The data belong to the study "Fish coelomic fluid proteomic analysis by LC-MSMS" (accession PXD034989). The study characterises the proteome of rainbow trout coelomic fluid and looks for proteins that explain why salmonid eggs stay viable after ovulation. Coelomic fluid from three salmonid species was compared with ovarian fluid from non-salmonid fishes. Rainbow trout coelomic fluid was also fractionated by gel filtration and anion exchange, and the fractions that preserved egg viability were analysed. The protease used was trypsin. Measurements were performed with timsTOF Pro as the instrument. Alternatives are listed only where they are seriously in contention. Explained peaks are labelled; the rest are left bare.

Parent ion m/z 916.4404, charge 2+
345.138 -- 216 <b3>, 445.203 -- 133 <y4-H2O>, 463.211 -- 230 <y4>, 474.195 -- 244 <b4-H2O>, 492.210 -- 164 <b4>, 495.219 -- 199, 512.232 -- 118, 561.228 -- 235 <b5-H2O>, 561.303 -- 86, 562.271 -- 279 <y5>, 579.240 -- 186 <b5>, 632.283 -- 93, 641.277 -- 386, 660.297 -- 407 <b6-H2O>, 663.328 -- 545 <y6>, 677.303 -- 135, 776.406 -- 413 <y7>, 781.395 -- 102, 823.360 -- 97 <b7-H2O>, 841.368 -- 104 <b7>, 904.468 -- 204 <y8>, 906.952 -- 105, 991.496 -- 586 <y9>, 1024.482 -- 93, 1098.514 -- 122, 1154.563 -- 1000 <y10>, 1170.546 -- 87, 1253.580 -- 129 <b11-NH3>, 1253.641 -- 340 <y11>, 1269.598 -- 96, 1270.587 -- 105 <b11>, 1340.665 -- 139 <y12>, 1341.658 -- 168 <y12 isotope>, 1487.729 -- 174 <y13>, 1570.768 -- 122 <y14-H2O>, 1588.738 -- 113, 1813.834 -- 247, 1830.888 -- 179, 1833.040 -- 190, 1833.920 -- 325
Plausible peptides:
  DQTFSVYSQLTVNDSK: 0.99
Modifications: none
Error: +1.5 ppm
Explained intensity: 70%
Bond coverage: 10 of 15
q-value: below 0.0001
Stretches of unproven order: D1-T3, N13-K16